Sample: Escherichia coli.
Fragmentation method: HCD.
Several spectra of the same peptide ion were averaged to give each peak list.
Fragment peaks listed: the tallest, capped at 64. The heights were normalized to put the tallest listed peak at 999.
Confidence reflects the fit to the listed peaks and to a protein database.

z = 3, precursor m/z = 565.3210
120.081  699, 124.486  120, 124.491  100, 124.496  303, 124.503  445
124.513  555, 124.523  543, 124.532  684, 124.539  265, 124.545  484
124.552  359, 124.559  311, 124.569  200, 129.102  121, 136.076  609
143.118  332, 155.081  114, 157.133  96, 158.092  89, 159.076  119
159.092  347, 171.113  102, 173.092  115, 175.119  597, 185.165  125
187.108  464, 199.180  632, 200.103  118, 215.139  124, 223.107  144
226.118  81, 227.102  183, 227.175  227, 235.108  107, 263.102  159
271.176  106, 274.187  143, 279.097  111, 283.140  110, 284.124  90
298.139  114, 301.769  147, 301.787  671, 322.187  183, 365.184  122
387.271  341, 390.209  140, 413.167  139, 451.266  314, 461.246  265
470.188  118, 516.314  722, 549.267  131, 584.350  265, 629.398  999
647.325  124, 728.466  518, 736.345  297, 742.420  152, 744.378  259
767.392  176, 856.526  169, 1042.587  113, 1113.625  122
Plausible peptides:
* LIAGPEADAQVIELVR, probability 99%
Modifications: none; Elemental formula: C75H128N20O24; Monoisotopic mass: 1692.9410 Da; Source protein: Glutathione transport system permease protein GsiC (gsiC, P75798); Residues: 37-52; Organism: Escherichia coli
Fragment assignments: 158.09 = y1-17; 175.12 = y1; 199.18 = a2; 226.12 = int AGP; 227.18 = b2; 274.19 = y2; 284.12 = int GPE; 298.14 = int PEA; 387.27 = y3; 413.17 = int PEAD; 516.31 = y4; 629.40 = y5; 728.47 = y6; 767.39 = b8; 856.53 = y7; 1042.59 = y9; 1113.63 = y10